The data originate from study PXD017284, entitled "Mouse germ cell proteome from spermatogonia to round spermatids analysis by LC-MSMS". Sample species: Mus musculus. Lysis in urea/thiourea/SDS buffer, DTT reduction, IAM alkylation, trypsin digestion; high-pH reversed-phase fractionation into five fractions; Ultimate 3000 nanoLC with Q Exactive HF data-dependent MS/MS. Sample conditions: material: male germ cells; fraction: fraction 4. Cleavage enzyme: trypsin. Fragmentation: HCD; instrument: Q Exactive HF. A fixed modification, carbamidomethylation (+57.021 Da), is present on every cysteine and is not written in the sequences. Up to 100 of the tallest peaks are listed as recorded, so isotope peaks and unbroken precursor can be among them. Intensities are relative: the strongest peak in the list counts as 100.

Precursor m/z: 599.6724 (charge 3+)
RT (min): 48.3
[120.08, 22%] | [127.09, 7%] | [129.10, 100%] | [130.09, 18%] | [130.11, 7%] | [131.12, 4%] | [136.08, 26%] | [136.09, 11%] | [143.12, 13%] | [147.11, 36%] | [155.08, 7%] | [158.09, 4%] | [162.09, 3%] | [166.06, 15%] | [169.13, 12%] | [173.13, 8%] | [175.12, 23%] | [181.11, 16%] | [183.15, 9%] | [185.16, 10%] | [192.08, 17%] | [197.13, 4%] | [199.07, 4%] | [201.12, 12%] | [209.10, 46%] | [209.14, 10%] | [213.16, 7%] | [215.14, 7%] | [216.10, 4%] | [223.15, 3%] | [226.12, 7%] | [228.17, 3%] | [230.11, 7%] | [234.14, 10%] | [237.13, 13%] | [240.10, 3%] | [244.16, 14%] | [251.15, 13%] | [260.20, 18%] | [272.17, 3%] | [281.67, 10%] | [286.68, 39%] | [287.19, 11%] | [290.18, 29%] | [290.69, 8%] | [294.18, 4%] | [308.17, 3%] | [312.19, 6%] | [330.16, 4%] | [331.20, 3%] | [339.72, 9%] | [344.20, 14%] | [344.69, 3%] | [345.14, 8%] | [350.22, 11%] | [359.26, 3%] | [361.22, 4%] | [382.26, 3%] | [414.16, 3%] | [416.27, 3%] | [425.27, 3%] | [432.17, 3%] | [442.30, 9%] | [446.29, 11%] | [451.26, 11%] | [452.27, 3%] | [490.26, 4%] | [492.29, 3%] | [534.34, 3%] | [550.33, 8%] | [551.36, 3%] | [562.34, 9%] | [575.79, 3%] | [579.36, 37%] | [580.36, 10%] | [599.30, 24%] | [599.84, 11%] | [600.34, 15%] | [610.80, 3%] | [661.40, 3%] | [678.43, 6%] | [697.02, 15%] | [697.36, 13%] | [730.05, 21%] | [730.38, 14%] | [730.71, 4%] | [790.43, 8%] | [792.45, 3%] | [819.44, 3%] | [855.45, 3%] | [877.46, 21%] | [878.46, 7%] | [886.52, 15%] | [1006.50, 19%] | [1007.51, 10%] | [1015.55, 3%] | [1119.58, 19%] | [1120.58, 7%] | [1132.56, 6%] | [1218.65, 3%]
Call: KTVLHVLESSQESVLK
Match confidence: 99%
PTMs: none | Elemental formula: C79H137N21O26 | Theoretical neutral mass: 1796.0044 Da | Error: -5.0 ppm | Matched intensity: 43% | Cleavages seen: 10 of 15 | From protein: HORMA domain-containing protein 1 (Hormad1, Q9D5T7) | Protein positions: 366-381 | Taxon: Mus musculus
Annotated peaks:
  147.11 y1
  260.20 y2
  359.26 y3
  446.29 y4
  790.43 y7
  877.46 y8
  1006.50 y9
  1119.58 y10
  1218.65 y11
  442.30 b4
  579.36 b5
  290.18 b5++
  678.43 b6
  339.72 b6++
  129.10 y1-H2O
  130.09 y1-NH3
  215.14 y4-NH3++
  312.19 b3-NH3
  425.27 b4-NH3
  562.34 b5-NH3
  281.67 b5-NH3++
  661.40 b6-NH3
  331.20 b6-NH3++
  330.16 internal LES
  345.14 internal SQE
  350.22 internal VLH
  432.17 internal ESSQ
  451.26 internal TVLH
  130.11 y1-H2O 13C
  290.69 b5++ 13C
  452.27 internal TVLH 13C
  580.36 b5 13C
  878.46 y8 13C
  1007.51 y9 13C
  1120.58 y10 13C